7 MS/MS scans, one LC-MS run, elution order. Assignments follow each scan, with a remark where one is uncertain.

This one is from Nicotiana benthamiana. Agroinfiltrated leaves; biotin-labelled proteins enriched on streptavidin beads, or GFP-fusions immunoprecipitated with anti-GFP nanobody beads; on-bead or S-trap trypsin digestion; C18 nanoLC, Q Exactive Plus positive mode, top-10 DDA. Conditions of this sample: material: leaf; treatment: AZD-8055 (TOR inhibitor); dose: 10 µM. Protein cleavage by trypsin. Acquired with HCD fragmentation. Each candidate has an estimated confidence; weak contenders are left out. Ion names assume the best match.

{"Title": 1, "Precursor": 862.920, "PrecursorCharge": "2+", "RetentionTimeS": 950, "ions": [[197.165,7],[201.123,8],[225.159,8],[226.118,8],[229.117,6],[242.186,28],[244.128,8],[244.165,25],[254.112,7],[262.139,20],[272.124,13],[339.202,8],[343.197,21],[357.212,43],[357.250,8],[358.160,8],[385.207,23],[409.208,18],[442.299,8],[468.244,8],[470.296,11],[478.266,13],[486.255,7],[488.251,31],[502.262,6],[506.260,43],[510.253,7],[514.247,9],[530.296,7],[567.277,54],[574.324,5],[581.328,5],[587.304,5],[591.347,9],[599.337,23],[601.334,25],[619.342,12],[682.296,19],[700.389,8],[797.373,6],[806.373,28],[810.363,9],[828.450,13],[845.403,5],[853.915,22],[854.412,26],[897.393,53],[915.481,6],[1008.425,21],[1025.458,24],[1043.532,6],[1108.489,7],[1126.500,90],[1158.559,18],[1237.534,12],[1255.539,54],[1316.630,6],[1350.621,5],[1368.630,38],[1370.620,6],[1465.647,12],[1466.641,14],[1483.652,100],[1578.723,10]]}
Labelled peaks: nothing assigned
Top hit: no peptide assigned

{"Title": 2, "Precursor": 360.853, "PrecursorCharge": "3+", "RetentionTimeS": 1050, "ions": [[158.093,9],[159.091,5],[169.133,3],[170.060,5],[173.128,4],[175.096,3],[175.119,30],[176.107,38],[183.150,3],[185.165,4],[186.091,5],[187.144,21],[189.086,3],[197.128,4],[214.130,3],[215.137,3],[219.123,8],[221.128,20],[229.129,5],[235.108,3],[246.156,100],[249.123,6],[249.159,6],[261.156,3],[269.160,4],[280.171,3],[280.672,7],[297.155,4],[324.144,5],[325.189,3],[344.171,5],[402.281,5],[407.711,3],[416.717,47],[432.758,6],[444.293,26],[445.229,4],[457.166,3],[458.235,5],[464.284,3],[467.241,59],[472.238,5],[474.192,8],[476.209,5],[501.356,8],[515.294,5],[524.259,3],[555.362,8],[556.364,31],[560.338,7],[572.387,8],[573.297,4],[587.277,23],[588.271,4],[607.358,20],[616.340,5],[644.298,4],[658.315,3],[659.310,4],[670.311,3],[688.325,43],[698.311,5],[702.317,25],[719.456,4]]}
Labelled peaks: nothing assigned
Top hit: no confident match

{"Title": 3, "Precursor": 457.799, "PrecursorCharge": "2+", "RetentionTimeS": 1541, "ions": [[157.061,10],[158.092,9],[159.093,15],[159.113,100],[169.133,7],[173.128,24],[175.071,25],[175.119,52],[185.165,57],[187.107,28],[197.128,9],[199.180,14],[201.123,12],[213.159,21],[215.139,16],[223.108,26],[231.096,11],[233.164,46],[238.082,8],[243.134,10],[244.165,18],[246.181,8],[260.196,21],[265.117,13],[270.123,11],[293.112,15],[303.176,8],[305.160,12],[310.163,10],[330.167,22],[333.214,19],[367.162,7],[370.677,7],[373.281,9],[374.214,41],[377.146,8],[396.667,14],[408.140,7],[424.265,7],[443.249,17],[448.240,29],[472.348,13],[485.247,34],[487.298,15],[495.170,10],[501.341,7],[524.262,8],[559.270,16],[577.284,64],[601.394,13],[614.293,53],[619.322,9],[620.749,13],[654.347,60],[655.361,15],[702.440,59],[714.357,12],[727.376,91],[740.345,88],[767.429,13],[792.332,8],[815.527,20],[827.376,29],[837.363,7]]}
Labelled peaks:
y2 +LK: 260.196
y3 +L: 373.281
y4 +V: 472.348
y5 +E: 601.394
y6 +T: 702.440
y7 +L: 815.527
b2 +VL: 213.159
b4 +TE: 443.249
a2: 185.165
Top hit: VLTEVLLK
Probability correct: 95%
Also possible: -

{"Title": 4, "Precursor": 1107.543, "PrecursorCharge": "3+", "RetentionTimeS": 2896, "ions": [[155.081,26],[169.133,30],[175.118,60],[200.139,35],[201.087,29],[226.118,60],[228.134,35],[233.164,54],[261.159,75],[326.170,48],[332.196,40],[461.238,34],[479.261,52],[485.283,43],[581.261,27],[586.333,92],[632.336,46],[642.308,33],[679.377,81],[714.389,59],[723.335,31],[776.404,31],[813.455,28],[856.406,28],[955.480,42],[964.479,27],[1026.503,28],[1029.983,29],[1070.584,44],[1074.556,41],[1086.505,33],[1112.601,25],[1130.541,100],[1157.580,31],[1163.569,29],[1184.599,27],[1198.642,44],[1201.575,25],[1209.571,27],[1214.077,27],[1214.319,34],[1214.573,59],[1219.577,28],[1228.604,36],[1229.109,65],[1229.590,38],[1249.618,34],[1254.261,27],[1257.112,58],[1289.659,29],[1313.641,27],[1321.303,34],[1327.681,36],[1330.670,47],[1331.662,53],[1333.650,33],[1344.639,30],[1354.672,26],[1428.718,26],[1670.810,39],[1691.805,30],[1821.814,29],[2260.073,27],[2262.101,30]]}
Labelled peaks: nothing assigned
Top hit: not identified

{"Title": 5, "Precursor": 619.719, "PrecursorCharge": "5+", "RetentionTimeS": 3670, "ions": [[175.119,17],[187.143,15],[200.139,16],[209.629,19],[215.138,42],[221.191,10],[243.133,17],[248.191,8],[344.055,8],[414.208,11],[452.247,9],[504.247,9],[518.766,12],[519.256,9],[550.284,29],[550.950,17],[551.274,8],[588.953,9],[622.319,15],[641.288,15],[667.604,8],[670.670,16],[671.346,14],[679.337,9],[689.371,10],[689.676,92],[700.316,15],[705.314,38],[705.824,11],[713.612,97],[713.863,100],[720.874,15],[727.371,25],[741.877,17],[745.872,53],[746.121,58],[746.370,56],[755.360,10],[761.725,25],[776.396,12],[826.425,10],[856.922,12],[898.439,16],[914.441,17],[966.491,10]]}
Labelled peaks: nothing assigned
Top hit: unassigned

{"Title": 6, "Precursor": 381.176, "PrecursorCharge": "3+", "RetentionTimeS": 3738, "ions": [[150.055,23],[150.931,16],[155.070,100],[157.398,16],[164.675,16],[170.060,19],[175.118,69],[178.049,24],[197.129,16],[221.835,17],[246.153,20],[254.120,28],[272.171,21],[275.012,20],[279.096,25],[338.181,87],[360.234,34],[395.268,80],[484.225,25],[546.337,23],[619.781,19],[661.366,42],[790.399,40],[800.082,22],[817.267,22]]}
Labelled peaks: nothing assigned
Top hit: no confident match

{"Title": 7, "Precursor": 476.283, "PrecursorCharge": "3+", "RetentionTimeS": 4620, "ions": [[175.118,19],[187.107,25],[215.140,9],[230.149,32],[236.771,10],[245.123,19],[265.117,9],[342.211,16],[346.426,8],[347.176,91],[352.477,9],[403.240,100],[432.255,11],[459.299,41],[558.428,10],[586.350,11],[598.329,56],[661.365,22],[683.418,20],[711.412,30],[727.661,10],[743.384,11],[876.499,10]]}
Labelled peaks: nothing assigned
Top hit: not identified